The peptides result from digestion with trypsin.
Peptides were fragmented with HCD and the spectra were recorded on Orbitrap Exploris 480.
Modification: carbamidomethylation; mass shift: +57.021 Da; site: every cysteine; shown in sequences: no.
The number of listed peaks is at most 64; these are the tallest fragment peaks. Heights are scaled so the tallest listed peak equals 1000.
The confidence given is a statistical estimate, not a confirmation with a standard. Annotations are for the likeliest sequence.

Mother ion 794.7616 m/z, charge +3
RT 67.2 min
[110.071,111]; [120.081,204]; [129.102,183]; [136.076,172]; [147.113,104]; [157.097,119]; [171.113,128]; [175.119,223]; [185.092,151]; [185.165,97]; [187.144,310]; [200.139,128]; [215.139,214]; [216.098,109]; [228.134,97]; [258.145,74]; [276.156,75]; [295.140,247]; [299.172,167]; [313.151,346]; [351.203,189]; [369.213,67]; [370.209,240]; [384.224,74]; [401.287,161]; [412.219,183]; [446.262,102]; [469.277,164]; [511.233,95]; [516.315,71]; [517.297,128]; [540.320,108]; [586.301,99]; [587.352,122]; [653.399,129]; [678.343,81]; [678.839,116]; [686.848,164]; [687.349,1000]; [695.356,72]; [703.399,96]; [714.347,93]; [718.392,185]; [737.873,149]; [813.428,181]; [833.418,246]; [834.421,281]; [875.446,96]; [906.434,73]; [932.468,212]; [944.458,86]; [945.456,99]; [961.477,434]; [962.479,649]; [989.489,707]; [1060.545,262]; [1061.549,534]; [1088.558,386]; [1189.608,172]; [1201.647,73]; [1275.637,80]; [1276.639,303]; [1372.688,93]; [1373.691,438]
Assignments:
m/z 147.113: y1 +K
m/z 276.156: y2 +E
m/z 446.262: y4 +AV
m/z 517.297: y5 +A
m/z 703.399: y7 +SV
m/z 875.446: y9 +GD
m/z 932.468: y10 +G
m/z 989.489: y11 +G
m/z 1088.558: y12 +V
m/z 1201.647: y13 +I
m/z 171.113: b2 +VA
m/z 299.172: b3 +Q
m/z 370.209: b4 +A
m/z 469.277: b5 +V
m/z 653.399: b7 +AL
m/z 813.428: b8 +C
m/z 129.102: y1-H2O
m/z 258.145: y2-H2O
m/z 369.213: internal-PGLT
Call: VAQAVALCPGLTIVGGGDSVAAVEK
Conf.: secure, 99%
Competing matches: n/a
Chemical formula: C103H176N28O34S | Matched intensity: 26% | Backbone bonds with an ion: 16 of 24 | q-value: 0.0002 | Precursor neutral mass: 2381.263 Da | Residues the ladder does not order: V1-A2, A6-L7, P9-T12, G17-D18, S19-V20, A22-V23